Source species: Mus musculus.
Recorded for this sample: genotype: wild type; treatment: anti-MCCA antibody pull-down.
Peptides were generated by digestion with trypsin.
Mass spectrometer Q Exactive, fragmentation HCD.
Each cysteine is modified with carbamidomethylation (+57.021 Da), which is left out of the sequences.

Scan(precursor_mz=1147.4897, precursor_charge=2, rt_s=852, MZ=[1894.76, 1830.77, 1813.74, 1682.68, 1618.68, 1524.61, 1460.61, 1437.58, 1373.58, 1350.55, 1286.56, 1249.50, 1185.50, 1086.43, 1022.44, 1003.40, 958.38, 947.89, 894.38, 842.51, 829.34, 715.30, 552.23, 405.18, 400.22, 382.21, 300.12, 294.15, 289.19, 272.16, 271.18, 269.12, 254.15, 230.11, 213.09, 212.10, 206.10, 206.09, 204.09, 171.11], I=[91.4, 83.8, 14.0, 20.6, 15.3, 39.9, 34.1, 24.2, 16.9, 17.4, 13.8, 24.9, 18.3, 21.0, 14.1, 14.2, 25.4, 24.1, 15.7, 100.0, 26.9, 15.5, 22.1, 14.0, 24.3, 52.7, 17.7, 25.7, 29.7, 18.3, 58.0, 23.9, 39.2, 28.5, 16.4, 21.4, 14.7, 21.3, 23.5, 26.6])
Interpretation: LGTQPDSASSTYQENYEQ(deam)M(ox)K [98%]
Modifications: deamidation on Q18 and oxidation on M19; Mass error: -1.9 ppm; Protein: Methylcrotonoyl-CoA carboxylase beta chain, mitochondrial (Mccc2, Q3ULD5); Protein's organism: Mus musculus
Assigned peaks: b2 171.11, internal-TQ-H2O 212.10, internal-PD 213.09, internal-TQ 230.11, b3-H2O 254.15, b3 272.16, y2 294.15, internal-PDS 300.12, b4-H2O 382.21, b4 400.22, y3-H2O 405.18, y4 552.23, y5 715.30, y6 829.34, y7-CH4SO 894.38, y16^2 947.89, y7 958.38, y17-NH3^2 1003.40, y8-CH4SO 1022.44, y8 1086.43, y9-CH4SO 1185.50, y9 1249.50, y10 1350.55, y11-CH4SO 1373.58, y11 1437.58, y12-CH4SO 1460.61, y12 1524.61, y14-CH4SO 1618.68, y14 1682.68, y16-CH4SO 1830.77, y16 1894.76